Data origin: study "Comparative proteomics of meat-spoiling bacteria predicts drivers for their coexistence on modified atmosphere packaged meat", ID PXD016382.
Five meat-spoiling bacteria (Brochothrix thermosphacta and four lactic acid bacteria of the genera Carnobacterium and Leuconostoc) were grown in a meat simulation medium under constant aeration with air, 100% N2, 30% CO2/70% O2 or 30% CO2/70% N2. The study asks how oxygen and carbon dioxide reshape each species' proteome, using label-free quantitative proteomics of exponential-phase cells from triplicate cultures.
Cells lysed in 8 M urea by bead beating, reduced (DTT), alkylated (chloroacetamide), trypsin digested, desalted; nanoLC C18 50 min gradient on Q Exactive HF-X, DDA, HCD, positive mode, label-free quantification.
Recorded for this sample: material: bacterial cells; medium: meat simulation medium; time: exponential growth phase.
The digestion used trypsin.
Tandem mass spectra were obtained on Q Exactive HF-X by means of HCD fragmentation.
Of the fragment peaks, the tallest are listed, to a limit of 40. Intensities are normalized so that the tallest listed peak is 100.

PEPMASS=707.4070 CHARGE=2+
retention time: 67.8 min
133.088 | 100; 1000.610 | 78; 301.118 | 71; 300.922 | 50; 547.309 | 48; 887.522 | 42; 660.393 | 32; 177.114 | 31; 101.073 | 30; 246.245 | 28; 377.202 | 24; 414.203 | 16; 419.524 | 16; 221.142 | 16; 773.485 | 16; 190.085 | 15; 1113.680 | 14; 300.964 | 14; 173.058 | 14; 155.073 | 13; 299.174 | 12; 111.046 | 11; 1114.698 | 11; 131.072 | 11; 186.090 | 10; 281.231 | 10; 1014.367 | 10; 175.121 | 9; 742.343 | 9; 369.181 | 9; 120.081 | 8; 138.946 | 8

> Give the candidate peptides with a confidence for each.
DGQILNLLGLAMR
P(correct): 0.99

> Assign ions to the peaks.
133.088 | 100 [?]; 1000.610 | 78 [y9]; 301.118 | 71 [b3]; 300.922 | 50 [?]; 547.309 | 48 [y5]; 887.522 | 42 [y8]; 660.393 | 32 [y6]; 177.114 | 31 [?]; 101.073 | 30 [Imm-Q]; 246.245 | 28 [?]; 377.202 | 24 [y3]; 414.203 | 16 [b4]; 419.524 | 16 [?]; 221.142 | 16 [?]; 773.485 | 16 [y7]; 190.085 | 15 [?]; 1113.680 | 14 [y10]; 300.964 | 14 [?]; 173.058 | 14 [b2]; 155.073 | 13 [?]; 299.174 | 12 [int. GQI]; 111.046 | 11 [?]; 1114.698 | 11 [?]; 131.072 | 11 [?]; 186.090 | 10 [int. GQ]; 281.231 | 10 [?]; 1014.367 | 10 [?]; 175.121 | 9 [y1]; 742.343 | 9 [?]; 369.181 | 9 [?]; 120.081 | 8 [?]; 138.946 | 8 [?]

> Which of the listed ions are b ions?
b2, b3 and b4.

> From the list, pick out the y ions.
y1, y3, y5, y6, y7, y8, y9 and y10.

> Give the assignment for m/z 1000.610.
The annotation at m/z 1000.610 is y9, which stands for the last 9 residues (LNLLGLAMR), charge 1+.